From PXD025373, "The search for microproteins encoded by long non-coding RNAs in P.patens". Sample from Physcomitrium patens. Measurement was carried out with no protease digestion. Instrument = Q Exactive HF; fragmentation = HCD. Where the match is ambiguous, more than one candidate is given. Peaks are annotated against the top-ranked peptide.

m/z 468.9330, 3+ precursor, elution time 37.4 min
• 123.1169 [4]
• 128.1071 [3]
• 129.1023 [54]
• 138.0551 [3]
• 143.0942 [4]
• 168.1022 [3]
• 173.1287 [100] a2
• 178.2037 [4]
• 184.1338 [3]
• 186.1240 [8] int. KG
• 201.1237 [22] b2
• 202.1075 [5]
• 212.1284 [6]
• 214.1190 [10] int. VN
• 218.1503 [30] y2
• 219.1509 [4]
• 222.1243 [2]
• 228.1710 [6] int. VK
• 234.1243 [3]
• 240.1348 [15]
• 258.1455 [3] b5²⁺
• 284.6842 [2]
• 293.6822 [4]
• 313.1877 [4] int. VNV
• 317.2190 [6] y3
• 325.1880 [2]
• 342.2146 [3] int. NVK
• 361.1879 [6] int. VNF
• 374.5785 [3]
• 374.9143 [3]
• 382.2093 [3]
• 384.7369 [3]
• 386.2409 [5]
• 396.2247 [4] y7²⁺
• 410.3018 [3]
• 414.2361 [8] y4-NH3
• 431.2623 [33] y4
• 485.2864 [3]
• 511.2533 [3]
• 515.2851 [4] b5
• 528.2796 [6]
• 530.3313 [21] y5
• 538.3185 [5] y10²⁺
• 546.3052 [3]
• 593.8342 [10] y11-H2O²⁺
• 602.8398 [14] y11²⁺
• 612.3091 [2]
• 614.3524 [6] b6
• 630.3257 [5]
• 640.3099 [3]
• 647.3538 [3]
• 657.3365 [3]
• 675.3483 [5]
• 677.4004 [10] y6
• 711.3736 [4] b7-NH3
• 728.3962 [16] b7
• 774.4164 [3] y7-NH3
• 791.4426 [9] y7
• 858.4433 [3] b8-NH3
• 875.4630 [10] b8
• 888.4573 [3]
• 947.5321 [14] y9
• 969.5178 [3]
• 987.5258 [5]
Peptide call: SIEKGVNFVNVKA, probability 0.99
Mods: none | Molecular formula: C63H105N17O19 | Bond coverage: 10 of 12 | Source protein: Malate dehydrogenase (LOC112280991, A0A2K1KPB8) | Taxon: Physcomitrium patens | Neutral mass: 1403.777 Da